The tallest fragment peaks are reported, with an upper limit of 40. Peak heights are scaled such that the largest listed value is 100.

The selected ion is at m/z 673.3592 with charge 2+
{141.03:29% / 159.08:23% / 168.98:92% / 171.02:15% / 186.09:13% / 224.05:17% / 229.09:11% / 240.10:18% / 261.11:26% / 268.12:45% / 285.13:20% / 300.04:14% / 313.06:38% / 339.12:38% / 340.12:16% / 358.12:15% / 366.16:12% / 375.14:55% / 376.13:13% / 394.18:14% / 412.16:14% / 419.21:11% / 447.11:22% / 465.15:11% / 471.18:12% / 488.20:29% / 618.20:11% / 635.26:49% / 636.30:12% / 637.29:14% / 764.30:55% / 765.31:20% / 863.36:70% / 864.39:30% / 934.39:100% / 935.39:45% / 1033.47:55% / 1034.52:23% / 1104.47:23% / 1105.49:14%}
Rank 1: GSPAVAVEFLNGGK
Confidence in the match: 99%
Modifications: none
Mass error: +0.1 ppm
Share of listed intensity explained: 69%
Bond coverage: 9 of 13
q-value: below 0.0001
Protein's organism: Trichodesmium erythraeum
Annotation: y2-H2O at 186.09; b3-H2O at 224.05; y3 at 261.11; a4 at 285.13; b4 at 313.06; y4-NH3 at 358.12; y4 at 375.14; y4 isotope at 376.13; b5-H2O at 394.18; b5 at 412.16; b6-H2O at 465.15; y5-NH3 at 471.18; y5 at 488.20; y6-NH3 at 618.20; y6 at 635.26; y6 isotope at 636.30; y7 at 764.30; y7 isotope at 765.31; y8 at 863.36; y8 isotope at 864.39; y9 at 934.39; y9 isotope at 935.39; y10 at 1033.47; y10 isotope at 1034.52; y11 at 1104.47; y11 isotope at 1105.49

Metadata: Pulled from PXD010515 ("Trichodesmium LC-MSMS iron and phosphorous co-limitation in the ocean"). Origin (species): Trichodesmium erythraeum IMS101. Experimental condition: strain: IMS101. Digestion was done with trypsin. The instrument was Orbitrap Fusion. MS2 resolution: low (0.5 m/z tolerance).